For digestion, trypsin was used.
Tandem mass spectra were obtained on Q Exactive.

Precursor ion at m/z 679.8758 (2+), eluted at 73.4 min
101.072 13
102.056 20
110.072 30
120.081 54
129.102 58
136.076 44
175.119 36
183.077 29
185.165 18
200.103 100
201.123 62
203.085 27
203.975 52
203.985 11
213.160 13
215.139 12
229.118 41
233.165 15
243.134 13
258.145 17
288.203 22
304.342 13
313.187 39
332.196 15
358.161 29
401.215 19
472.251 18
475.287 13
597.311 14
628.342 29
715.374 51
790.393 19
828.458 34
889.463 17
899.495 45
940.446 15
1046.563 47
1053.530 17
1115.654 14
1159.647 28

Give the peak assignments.
175.12 y1 | 401.22 y3 | 472.25 y4 | 628.34 y6 | 715.37 y7 | 828.46 y8 | 899.50 y9 | 1046.56 y10 | 1159.65 y11 | 200.10 b2 | 313.19 b3 | 183.08 b2-NH3 | 201.12 int. LS | 258.15 int. LSG | 332.20 int. LFA | 101.07 immonium Q | 102.06 immonium E | 120.08 immonium F

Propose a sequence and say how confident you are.
AQLFALSGVAPER 0.99